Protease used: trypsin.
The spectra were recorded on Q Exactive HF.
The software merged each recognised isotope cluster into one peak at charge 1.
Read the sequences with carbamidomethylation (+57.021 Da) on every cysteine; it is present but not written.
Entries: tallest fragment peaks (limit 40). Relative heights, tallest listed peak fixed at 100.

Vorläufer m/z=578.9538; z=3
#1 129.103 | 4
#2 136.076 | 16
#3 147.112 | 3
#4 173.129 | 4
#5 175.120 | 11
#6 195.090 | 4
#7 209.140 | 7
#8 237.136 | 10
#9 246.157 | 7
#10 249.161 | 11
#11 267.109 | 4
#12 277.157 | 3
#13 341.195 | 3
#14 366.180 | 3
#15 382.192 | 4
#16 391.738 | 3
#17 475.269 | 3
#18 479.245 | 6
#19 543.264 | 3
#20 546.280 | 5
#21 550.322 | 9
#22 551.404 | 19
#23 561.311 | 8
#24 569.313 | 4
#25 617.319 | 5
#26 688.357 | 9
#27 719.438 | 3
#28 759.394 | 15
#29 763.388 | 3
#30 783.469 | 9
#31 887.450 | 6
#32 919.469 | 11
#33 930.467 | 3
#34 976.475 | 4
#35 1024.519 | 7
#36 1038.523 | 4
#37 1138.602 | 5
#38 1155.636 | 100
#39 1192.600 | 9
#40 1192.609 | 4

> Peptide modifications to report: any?
Negative.

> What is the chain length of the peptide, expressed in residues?
15 amino acid residues.

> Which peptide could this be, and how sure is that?
#1 YIEHPAHQAAAGQWR: 99%

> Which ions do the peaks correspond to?
175.120,y1
546.280,y4
617.319,y5
688.357,y6
759.394,y7
887.450,y8
1024.519,y9
1192.600,y11
277.157,b2
543.264,b4
976.475,b8
249.161,a2
136.076,imm Y

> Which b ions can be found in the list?
b2, b4 and b8.

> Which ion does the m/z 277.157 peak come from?
The peak at m/z 277.157 belongs to b2, i.e. the first 2 residues (YI), charge 1+.